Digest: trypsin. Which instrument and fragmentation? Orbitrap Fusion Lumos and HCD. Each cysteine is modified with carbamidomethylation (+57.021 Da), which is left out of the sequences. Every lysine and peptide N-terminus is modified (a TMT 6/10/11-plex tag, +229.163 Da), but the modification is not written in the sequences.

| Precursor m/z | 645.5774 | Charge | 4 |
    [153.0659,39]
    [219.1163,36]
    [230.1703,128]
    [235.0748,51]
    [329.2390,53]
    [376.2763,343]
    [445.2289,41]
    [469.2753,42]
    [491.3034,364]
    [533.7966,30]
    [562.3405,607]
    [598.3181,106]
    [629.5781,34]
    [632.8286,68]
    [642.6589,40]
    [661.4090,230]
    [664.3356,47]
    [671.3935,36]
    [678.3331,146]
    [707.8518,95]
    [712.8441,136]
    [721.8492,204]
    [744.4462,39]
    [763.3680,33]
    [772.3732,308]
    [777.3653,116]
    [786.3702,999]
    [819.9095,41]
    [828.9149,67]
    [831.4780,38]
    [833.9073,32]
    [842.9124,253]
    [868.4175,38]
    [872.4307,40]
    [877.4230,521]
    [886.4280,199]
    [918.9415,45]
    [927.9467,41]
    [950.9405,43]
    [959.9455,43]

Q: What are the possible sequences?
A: VHTVRDEECSELSM(+15.99)VADK, very high, 99%

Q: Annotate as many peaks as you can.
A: 376.2763: y(1), 491.3034: y(2), 562.3405: y(3), 661.4090: y(4), 329.2390: b(1), 469.2753: b(6)^2, 533.7966: b(7)^2, 598.3181: b(8)^2, 678.3331: b(9)^2, 721.8492: b(10)^2, 786.3702: b(11)^2, 842.9124: b(12)^2, 886.4280: b(13)^2, 959.9455: b(14)^2, 744.4462: y(5)-CH4SO, 831.4780: y(6)-CH4SO, 712.8441: b(10)-H2O^2, 777.3653: b(11)-H2O^2, 833.9073: b(12)-H2O^2, 877.4230: b(13)-H2O^2, 950.9405: b(14)-H2O^2, 629.5781: prec-CH4SO^4, 235.0748: int(SM(+15.99)), 230.1703: tag ion

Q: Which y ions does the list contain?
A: y1, y2, y3 and y4.

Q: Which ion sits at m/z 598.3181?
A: mz=598.3181; ion=b(8)^2; description=the first 8 residues (VHTVRDEE), charge 2+

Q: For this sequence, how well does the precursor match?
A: The theoretical value, m/z 645.5766, yields a relative error of +1.2 ppm.